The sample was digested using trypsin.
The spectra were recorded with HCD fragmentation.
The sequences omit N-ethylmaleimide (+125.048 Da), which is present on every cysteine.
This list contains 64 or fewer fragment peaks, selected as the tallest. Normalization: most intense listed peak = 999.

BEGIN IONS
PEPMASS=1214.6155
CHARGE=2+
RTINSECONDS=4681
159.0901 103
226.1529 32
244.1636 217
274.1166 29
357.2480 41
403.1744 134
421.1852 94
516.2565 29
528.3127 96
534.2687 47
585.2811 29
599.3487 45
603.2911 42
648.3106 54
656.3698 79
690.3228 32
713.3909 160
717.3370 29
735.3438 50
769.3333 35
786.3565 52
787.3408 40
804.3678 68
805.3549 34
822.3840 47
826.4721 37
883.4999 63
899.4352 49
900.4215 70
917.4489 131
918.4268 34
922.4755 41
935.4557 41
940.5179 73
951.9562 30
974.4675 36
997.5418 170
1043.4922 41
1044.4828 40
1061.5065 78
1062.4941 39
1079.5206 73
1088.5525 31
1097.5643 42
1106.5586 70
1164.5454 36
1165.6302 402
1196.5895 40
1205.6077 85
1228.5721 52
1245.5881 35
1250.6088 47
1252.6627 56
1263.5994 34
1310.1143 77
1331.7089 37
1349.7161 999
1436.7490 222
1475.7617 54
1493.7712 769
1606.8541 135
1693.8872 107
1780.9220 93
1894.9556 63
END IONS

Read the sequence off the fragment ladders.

With a charge of 2+, the precursor at m/z 1214.6155 amounts to 2427.216 Da as a neutral molecule.

The y ladder begins at 19.018 (water plus a proton) and is read from the C-terminus:
y2 244.1636: +225.1458 = perhaps K + P (order unknown)
y3 357.2480: +113.0844 = L/I
y5 528.3127: +171.0647 = perhaps G + N (order unknown)
y6 599.3487: +71.0360 = A
y7 656.3698: +57.0211 = G
y8 713.3909: +57.0211 = G
y9 826.4721: +113.0812 = L/I
y10 883.4999: +57.0278 = G
y11 940.5179: +57.0180 = G
y12 997.5418: +57.0239 = G
y14 1165.6302: +168.0884 = perhaps A + P (order unknown)
y15 1252.6627: +87.0325 = S
y16 1349.7161: +97.0534 = P
y17 1436.7490: +87.0329 = S
y18 1493.7712: +57.0222 = G
y19 1606.8541: +113.0829 = L/I
y20 1693.8872: +87.0331 = S
y21 1780.9220: +87.0348 = S
y22 1894.9556: +114.0336 = N
Gap between the last y ion and the whole peptide (MH+): 533.27 = a stretch that the mass alone does not identify

b-ion ladder, read starting at the N-terminus, from a single proton (1.007):
b(n) 421.1852: +420.1779 = a stretch that the mass alone does not identify
b(n) 534.2687: +113.0835 = L/I
b(n) 648.3106: +114.0419 = N
b(n) 735.3438: +87.0332 = S
b(n) 822.3840: +87.0402 = S
b(n) 935.4557: +113.0717 = L/I
b(n) 1079.5206: +144.0649 = perhaps G + S (order unknown)
b(n) 1263.5994: +184.0788 = perhaps P + S (order unknown)

Combined: <gap 420.1779>LNSSLGSPS<gap 168.0884>GGGLGGA<gap 171.0647>L<gap 225.1458>. These steps give only the mass of each gap. L is written for L/I.

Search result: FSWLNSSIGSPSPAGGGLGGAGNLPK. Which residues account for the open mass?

FSW weighs 420.180, for the gap of 420.1779.
PA weighs 168.090, for the gap of 168.0884.
GN weighs 171.064, for the gap of 171.0647.
PK weighs 225.148, for the gap of 225.1458.
Whole peptide: calculated 2427.218 Da, measured 2427.216.

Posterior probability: 99%
Fragment matches:
- imm. W, 159.0901
- y2-H2O, 226.1529
- y2, 244.1636
- internal SW, 274.1166
- y3, 357.2480
- b3-H2O, 403.1744
- b3, 421.1852
- b4-H2O, 516.2565
- y5, 528.3127
- b4, 534.2687
- y6, 599.3487
- b5, 648.3106
- y7, 656.3698
- y8, 713.3909
- b6-H2O, 717.3370
- b6, 735.3438
- b7-H2O, 804.3678
- b7-NH3, 805.3549
- b7, 822.3840
- y9, 826.4721
- y10, 883.4999
- b8-H2O, 917.4489
- b8-NH3, 918.4268
- b8, 935.4557
- y11, 940.5179
- b9-H2O, 974.4675
- y12, 997.5418
- b10-H2O, 1061.5065
- b10-NH3, 1062.4941
- b10, 1079.5206
- y24-H2O^2, 1088.5525
- y24^2, 1097.5643
- y14, 1165.6302
- precursor-H2O^2, 1205.6077
- b12-H2O, 1245.5881
- y15, 1252.6627
- b12, 1263.5994
- y16-H2O, 1331.7089
- y16, 1349.7161
- y17, 1436.7490
- y18-H2O, 1475.7617
- y18, 1493.7712
- y19, 1606.8541
- y20, 1693.8872
- y21, 1780.9220
- y22, 1894.9556